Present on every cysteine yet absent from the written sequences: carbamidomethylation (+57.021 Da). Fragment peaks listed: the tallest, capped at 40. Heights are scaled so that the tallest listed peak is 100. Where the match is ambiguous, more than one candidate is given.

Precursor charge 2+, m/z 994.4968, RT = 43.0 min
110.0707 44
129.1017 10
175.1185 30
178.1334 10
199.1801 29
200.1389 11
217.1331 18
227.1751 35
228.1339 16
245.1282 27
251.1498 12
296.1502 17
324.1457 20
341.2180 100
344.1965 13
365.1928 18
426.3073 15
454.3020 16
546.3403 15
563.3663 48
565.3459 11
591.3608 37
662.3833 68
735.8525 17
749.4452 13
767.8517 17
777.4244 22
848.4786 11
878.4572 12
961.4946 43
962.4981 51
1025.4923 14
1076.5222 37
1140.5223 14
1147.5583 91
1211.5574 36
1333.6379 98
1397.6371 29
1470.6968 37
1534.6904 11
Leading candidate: LINLHWADM[+15.9949]TDSSSLIR (99%)
Modified residues: oxidation on M9
Molecular formula: C86H138N24O28S
Error: -2.1 ppm
Share of listed intensity explained: 88%
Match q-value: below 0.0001
Species: Prevotella intermedia
Matched peaks: b3 at 341.2180 | y12-CH4SO at 1333.6379 | y11-CH4SO at 1147.5583 | y6 at 662.3833 | p-CH4SO++ at 962.4981 | a5 at 563.3663 | imm. H at 110.0707 | y9-CH4SO at 961.4946 | y13-CH4SO at 1470.6968 | y10-CH4SO at 1076.5222 | b5 at 591.3608 | y11 at 1211.5574 | b2 at 227.1751 | y1 at 175.1185 | a2 at 199.1801 | y12 at 1397.6371 | HW internal at 324.1457 | NLH internal at 365.1928 | y13-CH4SO++ at 735.8525 | HW-CO internal at 296.1502 | y13++ at 767.8517 | b4 at 454.3020 | IN internal at 228.1339 | a4 at 426.3073 | y10 at 1140.5223 | y9 at 1025.4923 | LH internal at 251.1498 | y8 at 878.4572 | y13 at 1534.6904 | b7 at 848.4786 | IN-CO internal at 200.1389

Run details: organism=Prevotella intermedia ATCC 25611 = DSM 20706. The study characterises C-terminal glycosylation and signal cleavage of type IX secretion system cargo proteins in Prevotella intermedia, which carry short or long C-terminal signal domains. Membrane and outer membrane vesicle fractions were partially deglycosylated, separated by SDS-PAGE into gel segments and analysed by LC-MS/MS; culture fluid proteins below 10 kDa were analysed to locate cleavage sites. Sample conditions: strain: ATCC 25611; medium: brain-heart infusion and tryptic soy broth with hemin, vitamin K and cysteine; time: 24 h growth. Proteolysis: trypsin. Instrument of acquisition: Orbitrap Fusion Lumos.